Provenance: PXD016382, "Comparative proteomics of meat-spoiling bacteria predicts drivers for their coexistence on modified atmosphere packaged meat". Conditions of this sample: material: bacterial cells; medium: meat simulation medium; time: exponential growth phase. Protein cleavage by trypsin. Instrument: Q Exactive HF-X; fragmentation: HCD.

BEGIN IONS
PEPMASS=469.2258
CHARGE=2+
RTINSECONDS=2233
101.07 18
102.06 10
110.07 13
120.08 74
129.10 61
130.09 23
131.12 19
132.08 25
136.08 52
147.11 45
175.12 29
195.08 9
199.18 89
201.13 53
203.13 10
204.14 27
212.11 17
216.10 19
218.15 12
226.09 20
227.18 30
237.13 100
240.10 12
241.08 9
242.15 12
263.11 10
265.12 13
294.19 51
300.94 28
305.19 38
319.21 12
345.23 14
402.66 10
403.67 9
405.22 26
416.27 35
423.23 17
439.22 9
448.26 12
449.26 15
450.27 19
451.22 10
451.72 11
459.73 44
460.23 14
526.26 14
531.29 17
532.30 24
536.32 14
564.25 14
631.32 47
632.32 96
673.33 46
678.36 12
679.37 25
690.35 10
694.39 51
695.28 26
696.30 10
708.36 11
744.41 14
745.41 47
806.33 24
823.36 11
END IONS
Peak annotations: 147.11 y1 +K; 439.22 y3 +YE; 526.26 y4 +S; 673.33 y5 +F; 265.12 b2 +TY; 129.10 y1-H2O; 130.09 y1-NH3; 237.13 a2; 102.06 immonium E; 120.08 immonium F; 136.08 immonium Y
Best candidate: TYFSYEK - firm, 99%
Monoisotopic mass: 936.4229 Da
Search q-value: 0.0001
Precursor neutral mass: 936.437 Da